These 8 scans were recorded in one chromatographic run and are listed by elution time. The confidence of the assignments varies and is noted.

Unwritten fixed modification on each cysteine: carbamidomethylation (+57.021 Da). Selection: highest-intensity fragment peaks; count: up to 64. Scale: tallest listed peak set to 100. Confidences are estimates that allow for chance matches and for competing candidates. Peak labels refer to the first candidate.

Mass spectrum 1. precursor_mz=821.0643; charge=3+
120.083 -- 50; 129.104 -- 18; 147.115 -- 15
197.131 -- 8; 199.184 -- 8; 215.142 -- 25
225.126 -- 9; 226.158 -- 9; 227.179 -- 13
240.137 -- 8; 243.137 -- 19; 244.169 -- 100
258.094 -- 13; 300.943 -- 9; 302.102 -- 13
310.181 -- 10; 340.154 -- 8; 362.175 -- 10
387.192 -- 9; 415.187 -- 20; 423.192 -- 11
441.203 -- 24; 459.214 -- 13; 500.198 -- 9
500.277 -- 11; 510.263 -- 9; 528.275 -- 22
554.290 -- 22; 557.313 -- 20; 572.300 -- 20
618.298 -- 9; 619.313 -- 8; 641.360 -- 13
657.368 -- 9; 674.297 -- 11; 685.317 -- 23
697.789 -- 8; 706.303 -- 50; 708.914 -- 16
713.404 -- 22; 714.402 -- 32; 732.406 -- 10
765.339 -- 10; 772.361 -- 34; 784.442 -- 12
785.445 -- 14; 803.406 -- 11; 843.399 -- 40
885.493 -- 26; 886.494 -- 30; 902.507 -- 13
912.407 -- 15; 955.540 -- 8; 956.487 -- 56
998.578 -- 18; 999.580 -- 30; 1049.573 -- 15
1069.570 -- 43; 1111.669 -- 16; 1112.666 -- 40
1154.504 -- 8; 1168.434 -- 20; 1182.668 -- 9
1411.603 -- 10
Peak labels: 120.083 immonium F, 129.104 y1-18, 147.115 y1, 226.158 y2-18, 240.137 b2-18, 244.169 y2, 362.175 int DFV, 500.198 int PCNQ, 618.298 y5, 619.313 b5, 697.789 y11-17^2+, 706.303 y11^2+, 714.402 b6-18, 732.406 b6, 765.339 y6, 885.493 b8-17, 886.494 b8-17 13C, 902.507 b8, 912.407 y7, 1049.573 b9, 1154.504 y9, 1411.603 y11
Putative peptide: EKDFVILGFPCNQFM[Oxidation]MQDPK as its M+1 isotope, probable

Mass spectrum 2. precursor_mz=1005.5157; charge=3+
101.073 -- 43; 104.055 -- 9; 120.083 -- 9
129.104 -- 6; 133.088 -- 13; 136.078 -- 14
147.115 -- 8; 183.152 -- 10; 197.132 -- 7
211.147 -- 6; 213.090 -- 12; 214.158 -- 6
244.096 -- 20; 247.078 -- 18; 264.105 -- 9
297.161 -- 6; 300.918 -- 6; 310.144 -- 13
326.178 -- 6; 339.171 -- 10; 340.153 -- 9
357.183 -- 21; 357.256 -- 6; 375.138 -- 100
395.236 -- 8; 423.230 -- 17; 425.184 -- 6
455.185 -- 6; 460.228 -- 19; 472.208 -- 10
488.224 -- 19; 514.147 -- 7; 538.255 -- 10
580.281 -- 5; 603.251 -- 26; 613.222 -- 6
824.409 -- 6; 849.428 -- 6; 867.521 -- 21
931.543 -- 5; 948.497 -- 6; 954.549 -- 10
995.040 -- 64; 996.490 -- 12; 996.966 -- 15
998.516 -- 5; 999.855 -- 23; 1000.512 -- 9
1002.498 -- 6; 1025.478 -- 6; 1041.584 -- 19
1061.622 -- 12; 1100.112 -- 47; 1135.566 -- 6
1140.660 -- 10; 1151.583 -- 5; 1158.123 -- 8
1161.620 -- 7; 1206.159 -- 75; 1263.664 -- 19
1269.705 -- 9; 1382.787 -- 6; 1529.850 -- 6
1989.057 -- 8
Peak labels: 101.073 immonium Q, 104.055 immonium M, 120.083 immonium F, 129.104 y1-18, 136.078 immonium Y, 147.115 y1, 183.152 int PI-28, 211.147 int PI, 213.090 int DP, 244.096 int DQ, 247.078 b2, 297.161 int PQA, 310.144 int PDP, 326.178 int IDP, 357.183 int DQI, 357.256 y3, 375.138 b3, 423.230 int PDPI, 460.228 a4, 472.208 int DQID, 488.224 b4, 603.251 b5, 867.521 y8, 954.549 y9, 995.040 y18^2+, 1025.478 b9, 1041.584 y10, 1100.112 y20^2+, 1140.660 y11, 1206.159 y22^2+, 1263.664 y23^2+, 1269.705 y12, 1382.787 y13, 1529.850 y14, 1989.057 y18
Putative peptide: MDQIDPDPIPQAYFLEVSSPGAERPLK as its M+1 isotope, secure

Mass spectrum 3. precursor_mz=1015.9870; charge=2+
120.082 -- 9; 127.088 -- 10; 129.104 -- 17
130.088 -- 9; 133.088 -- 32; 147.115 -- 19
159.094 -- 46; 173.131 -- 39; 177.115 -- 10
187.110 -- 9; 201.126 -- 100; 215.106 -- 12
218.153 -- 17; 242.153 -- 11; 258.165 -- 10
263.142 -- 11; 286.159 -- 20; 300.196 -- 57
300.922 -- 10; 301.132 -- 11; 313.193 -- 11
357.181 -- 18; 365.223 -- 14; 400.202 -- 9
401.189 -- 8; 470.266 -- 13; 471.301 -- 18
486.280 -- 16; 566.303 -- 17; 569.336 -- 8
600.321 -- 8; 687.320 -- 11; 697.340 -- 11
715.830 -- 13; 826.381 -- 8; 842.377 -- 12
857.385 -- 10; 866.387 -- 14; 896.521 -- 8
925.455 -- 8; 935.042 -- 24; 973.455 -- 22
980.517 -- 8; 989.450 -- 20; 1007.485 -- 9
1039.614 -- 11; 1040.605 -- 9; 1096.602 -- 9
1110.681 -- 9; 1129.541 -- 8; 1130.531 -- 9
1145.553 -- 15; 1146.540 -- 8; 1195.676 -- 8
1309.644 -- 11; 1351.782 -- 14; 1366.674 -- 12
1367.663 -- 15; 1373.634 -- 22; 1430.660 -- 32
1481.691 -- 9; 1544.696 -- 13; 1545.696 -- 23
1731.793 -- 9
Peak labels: 120.082 immonium F, 129.104 y1-18, 130.088 y1-17, 147.115 y1, 159.094 immonium W, 173.131 a2, 201.126 b2, 218.153 y2, 258.165 int VW-28, 286.159 int VW, 300.196 b3, 365.223 y3, 401.189 int VWN[Deamidated], 486.280 b4, 566.303 y5, 687.320 y12^2+, 697.340 y6, 715.830 y13^2+, 826.381 y7, 857.385 y15-18^2+, 866.387 y15^2+, 973.455 y8, 1007.485 precursor-17^2+, 1129.541 y10, 1309.644 y12-64, 1373.634 y12, 1430.660 y13, 1481.691 y14-64, 1545.696 y14, 1731.793 y15
Putative peptide: TVVWN[Deamidated]GPM[Oxidation]GVFEMSNFAK, probable / TVVWNGPM[Oxidation]GVFEMSNFAK as its M+1 isotope, outside chance

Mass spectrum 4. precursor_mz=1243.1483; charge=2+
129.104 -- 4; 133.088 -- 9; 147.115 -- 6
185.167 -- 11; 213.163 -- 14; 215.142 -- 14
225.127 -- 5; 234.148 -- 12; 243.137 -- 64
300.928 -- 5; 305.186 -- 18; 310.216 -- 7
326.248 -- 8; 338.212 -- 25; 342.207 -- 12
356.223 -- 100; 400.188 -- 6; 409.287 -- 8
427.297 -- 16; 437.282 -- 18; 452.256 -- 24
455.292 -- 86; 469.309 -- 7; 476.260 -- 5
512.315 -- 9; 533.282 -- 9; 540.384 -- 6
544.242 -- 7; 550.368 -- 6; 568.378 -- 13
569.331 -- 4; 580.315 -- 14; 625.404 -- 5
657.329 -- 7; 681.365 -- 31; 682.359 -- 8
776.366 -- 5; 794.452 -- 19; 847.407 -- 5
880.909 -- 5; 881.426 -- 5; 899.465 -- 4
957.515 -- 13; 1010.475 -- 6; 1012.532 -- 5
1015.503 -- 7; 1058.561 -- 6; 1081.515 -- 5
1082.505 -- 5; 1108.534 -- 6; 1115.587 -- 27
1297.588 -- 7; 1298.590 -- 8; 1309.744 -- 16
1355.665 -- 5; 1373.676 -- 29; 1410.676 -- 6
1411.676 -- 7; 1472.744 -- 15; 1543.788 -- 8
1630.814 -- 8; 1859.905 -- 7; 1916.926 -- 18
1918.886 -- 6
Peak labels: 129.104 y1-18, 147.115 y1, 185.167 int IV-28, 213.163 int IV, 215.142 a2, 225.127 b2-18, 234.148 y2, 243.137 b2, 305.186 y3, 326.248 int LIV, 338.212 b3-18, 356.223 b3, 427.297 a4, 437.282 b4-18, 452.256 y4, 455.292 b4, 540.384 a5, 550.368 b5-18, 568.378 b5, 580.315 y5, 625.404 b6, 681.365 y6, 794.452 y7, 957.515 y8, 1015.503 y20^2+, 1058.561 y9, 1115.587 y10, 1355.665 y12-18, 1373.676 y12, 1472.744 y13, 1543.788 y14, 1630.814 y15, 1859.905 y18, 1916.926 y19
Putative peptide: ELIVIGGGDSAVEEGTYLTQFASK as its M+1 isotope, secure

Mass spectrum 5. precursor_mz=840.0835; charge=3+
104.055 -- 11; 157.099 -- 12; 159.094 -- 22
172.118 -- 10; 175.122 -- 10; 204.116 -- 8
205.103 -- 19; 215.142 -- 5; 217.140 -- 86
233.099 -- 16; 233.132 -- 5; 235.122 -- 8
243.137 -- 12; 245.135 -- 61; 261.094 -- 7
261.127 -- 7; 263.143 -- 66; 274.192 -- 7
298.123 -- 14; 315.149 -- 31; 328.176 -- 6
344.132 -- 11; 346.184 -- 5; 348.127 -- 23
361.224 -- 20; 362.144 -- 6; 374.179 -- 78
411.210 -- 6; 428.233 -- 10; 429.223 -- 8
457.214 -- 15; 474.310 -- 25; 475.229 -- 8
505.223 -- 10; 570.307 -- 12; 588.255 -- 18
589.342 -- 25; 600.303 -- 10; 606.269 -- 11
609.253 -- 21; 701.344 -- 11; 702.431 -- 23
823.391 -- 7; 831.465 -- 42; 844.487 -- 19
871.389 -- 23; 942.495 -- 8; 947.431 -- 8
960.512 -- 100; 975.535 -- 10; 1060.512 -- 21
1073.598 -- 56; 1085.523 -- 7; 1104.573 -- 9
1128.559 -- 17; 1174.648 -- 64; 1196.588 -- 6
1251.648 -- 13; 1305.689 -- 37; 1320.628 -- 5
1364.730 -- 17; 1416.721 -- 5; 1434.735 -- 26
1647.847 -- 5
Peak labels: 104.055 immonium M, 205.103 a2, 233.099 b2, 263.143 y2, 348.127 b3, 871.389 y7, 947.431 b9, 1060.512 b10, 1085.523 y9, 1128.559 b20^2+, 1320.628 b12, 1647.847 b15
Putative peptide: TMDIGGDKELPYLTLPHEMNPF, probable

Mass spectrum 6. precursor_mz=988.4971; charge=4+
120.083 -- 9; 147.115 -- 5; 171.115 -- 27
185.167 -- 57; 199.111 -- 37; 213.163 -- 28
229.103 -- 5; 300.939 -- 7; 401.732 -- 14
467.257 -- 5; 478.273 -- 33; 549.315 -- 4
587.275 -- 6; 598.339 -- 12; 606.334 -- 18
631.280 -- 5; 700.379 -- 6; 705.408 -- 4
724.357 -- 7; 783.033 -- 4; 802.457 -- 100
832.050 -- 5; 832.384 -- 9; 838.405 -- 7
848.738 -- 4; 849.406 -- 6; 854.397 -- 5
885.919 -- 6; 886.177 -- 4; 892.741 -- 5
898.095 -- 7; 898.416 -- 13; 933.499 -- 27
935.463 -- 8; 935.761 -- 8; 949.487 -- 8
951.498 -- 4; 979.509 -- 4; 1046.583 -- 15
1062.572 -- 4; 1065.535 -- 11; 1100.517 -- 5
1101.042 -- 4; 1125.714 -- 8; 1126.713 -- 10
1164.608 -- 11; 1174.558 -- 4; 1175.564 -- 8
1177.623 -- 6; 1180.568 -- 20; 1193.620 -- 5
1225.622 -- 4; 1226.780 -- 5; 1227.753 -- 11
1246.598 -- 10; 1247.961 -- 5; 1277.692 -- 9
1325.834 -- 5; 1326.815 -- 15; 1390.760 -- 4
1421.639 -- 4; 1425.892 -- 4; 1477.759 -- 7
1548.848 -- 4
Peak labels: 120.083 immonium F, 147.115 y1, 171.115 int PT-28, 185.167 a2, 199.111 int PT, 213.163 b2, 229.103 int PM, 401.732 y8^2+, 467.257 y9^2+, 478.273 y4, 549.315 y5, 587.275 int PMMNI, 606.334 y6, 705.408 y7, 802.457 y8, 933.499 y9, 1046.583 y10, 1193.620 y11
Putative peptide: VLPTPMMNIINGGSHADNKVDFQEFM[Oxidation]IMPVGAPSFK as its M+2 isotope, uncertain / VLPTPM[Oxidation]MNIINGGSHADNKVDFQEFMIMPVGAPSFK as its M+2 isotope, outside chance / VLPTPMM[Oxidation]NIINGGSHADNKVDFQEFMIMPVGAPSFK as its M+2 isotope, outside chance

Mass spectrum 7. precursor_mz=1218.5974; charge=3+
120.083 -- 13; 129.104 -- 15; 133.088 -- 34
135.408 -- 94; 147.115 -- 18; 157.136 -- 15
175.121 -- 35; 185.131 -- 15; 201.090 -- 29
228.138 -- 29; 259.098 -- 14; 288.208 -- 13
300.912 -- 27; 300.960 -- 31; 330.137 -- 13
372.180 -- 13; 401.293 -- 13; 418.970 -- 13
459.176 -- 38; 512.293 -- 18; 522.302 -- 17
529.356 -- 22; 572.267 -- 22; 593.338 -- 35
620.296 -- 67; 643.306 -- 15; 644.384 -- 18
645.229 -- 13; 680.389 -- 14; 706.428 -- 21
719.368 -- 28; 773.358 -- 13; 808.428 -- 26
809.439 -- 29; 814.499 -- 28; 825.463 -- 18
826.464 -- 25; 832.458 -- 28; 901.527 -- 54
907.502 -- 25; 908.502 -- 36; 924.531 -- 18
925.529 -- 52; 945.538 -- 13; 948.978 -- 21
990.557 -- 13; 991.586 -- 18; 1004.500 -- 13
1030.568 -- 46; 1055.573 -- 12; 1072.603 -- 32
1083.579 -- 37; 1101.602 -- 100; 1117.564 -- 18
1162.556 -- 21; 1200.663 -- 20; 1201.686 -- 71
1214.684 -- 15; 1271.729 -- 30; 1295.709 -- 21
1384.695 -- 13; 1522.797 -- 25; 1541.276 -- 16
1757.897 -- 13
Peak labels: 120.083 immonium F, 175.121 y1, 201.090 b2, 288.208 y2, 330.137 b3, 372.180 int EEI, 401.293 y3, 459.176 b4, 529.356 y4, 572.267 b5, 643.306 b6, 644.384 y5, 814.499 y7, 901.527 y8, 1030.568 y9, 1083.579 y10-18, 1101.602 y10, 1214.684 y11, 1271.729 y12
Putative peptide: AEEEIAELEDEEKAEFLEEM[Oxidation]GIAESGLDQLIR as its M+2 isotope, probable

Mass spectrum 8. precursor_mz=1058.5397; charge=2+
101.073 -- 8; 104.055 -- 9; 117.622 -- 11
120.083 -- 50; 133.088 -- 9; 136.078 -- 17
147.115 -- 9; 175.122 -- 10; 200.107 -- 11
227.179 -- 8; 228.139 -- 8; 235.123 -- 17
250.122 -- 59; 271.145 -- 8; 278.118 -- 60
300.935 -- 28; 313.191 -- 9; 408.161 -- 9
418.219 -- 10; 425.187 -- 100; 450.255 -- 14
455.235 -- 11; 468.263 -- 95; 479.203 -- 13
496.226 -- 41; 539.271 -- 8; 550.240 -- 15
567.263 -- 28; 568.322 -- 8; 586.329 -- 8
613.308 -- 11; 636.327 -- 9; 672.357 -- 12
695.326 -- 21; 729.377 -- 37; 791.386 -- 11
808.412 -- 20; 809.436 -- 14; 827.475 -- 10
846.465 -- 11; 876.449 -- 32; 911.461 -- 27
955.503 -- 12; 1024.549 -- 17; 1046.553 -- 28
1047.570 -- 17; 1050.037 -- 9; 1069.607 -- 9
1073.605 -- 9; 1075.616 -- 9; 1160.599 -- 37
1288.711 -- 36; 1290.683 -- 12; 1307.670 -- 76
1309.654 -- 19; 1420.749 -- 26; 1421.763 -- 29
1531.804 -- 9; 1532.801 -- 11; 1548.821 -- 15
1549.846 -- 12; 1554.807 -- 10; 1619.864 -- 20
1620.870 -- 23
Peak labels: 101.073 immonium Q, 120.083 immonium F, 136.078 immonium Y, 147.115 y1, 200.107 int AQ, 235.123 int PH, 250.122 a2, 271.145 int AAQ, 278.118 b2, 313.191 int AQI, 408.161 b3-17, 425.187 b3, 450.255 y4-18, 468.263 y4, 479.203 b4-17, 496.226 b4, 539.271 a5, 550.240 b5-17, 567.263 b5, 672.357 y6, 695.326 b6, 729.377 y7, 791.386 b7-17, 808.412 b7, 876.449 y8, 1046.553 y10, 1160.599 y11, 1307.670 y12, 1420.749 y13, 1421.763 y13 13C, 1531.804 y14-17, 1532.801 y14-17 13C, 1548.821 y14, 1619.864 y15, 1620.870 y15 13C
Putative peptide: NYFAAQIFNGLFGGFPHSK as its M+1 isotope, secure

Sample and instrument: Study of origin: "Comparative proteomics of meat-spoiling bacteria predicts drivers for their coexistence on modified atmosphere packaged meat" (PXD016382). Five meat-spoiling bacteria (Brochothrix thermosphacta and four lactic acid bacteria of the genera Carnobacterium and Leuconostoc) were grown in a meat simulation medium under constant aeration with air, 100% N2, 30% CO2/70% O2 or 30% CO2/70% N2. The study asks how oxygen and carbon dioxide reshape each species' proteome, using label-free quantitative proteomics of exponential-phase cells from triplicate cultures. Experimental condition: material: bacterial cells; medium: meat simulation medium; time: exponential growth phase. The protease used was trypsin. Instrument: Q Exactive HF-X (fragmentation by HCD).